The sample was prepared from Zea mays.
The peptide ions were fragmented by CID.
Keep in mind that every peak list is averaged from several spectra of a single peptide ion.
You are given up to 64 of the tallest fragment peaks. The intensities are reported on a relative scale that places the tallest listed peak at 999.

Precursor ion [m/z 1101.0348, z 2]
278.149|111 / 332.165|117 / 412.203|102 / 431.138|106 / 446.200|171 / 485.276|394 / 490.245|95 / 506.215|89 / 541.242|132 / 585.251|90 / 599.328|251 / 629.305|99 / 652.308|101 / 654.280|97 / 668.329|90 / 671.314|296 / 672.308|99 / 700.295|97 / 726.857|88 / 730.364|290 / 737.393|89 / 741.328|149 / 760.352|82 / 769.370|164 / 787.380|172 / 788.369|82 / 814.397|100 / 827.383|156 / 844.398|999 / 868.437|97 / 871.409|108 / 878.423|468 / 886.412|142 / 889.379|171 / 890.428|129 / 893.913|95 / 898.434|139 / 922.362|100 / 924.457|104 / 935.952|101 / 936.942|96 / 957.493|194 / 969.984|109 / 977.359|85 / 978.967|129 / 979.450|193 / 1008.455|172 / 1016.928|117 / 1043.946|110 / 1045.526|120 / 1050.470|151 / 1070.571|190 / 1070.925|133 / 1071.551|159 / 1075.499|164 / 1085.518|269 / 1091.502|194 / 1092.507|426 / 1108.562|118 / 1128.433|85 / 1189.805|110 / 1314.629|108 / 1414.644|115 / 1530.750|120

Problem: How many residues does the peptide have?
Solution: 19 amino acid residues.

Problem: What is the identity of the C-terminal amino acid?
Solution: Arginine, written R.

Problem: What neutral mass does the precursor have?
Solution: 2200.055 Da. Working: subtract the proton mass 1.00728 from the m/z, then multiply by 2.

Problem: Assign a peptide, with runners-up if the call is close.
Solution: IMSNPQSMNQLLNMNPNVR
Match confidence: 99%

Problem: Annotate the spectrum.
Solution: 332.165 = b3, 446.200 = b4, 485.276 = y4, 599.328 = y5, 654.280 = b6-NH3, 671.314 = b6, 672.308 = b6 13C, 730.364 = y6, 741.328 = b7-NH3, 827.383 = y7-NH3, 844.398 = y7, 871.409 = b8-H2O, 878.423 = y15^2+, 889.379 = b8, 957.493 = y8, 969.984 = y17-H2O^2+, 978.967 = y17^2+, 1070.571 = y9, 1092.507 = precursor-NH3^2+, 1530.750 = y13

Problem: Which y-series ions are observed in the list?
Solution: y4, y5, y6, y7, y8, y9, y13, y15 and y17.

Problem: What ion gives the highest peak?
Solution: The ion y7 accounts for m/z 844.398: the last 7 residues (NMNPNVR), charge 1+.

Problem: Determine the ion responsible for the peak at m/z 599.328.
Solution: For m/z 599.328, the assignment is y5: the last 5 residues (NPNVR), charge 1+.